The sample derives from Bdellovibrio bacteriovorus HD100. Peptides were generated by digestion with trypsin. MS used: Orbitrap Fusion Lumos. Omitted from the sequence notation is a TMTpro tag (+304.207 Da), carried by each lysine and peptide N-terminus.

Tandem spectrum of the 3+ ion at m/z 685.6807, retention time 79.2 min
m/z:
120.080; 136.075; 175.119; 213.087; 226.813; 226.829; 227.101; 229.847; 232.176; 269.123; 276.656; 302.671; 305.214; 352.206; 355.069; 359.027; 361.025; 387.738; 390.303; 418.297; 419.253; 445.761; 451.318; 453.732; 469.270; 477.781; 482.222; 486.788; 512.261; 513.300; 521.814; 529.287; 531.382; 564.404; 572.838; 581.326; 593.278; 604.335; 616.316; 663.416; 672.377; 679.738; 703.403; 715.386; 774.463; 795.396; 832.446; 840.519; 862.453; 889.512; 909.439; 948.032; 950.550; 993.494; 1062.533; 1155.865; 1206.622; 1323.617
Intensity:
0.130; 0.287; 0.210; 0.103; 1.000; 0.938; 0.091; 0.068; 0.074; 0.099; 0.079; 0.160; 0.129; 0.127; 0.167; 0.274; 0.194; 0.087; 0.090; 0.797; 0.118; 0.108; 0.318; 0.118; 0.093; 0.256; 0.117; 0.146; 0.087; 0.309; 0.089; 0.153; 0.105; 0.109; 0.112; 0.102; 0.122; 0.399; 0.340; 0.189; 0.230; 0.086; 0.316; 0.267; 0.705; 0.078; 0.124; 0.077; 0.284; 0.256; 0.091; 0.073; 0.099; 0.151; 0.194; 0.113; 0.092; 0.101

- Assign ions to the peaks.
  175.119 -> y1 +R, 529.287 -> y4 +PWA, 616.316 -> y5 +S, 715.386 -> y6 +V, 862.453 -> y7 +F, 993.494 -> y8 +M, 419.253 -> b1 +N, 604.335 -> b3 +QG, 703.403 -> b4 +V, 832.446 -> b5 +E, 1062.533 -> b7 +TE, 512.261 -> y4-NH3, 1323.617 -> b9-NH3, 120.080 -> immonium F, 305.214 -> whole tag

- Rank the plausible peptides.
  NQGVETEMFVSPWAR
Est. probability: 0.99

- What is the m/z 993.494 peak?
  That's y8 at m/z 993.494, in other words the last 8 residues (MFVSPWAR), charge 1+.